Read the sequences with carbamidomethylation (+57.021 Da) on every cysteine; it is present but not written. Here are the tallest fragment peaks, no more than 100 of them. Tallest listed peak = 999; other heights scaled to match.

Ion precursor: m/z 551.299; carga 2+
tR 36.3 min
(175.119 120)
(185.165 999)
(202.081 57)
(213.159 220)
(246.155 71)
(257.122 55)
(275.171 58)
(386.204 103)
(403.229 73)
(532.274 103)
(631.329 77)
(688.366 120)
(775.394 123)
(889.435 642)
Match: LVNSGVEQGAK
Confidence in the match: near certain
Modified residues: none
Elemental formula: C46H80N14O17
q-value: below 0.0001
From protein: methylmalonate-semialdehyde dehydrogenase (CoA acylating) (mmsA, Q5LRC6)
Protein positions: 337-347
Matched peaks:
185.165 → a2
889.435 → y9
213.159 → b2
775.394 → y8
688.366 → y7
532.274 → y5
386.204 → y4-NH3
403.229 → y4
275.171 → y3
202.081 → int NS
257.122 → int QGA

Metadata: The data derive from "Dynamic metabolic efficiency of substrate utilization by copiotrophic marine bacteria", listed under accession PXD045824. Organisms in this study: Alteromonas macleodii and Ruegeria pomeroyi DSS-3. Sample details: strain: DSS-3; material: cells; medium: acetate. The enzyme used for digestion was trypsin. Run on Orbitrap Fusion.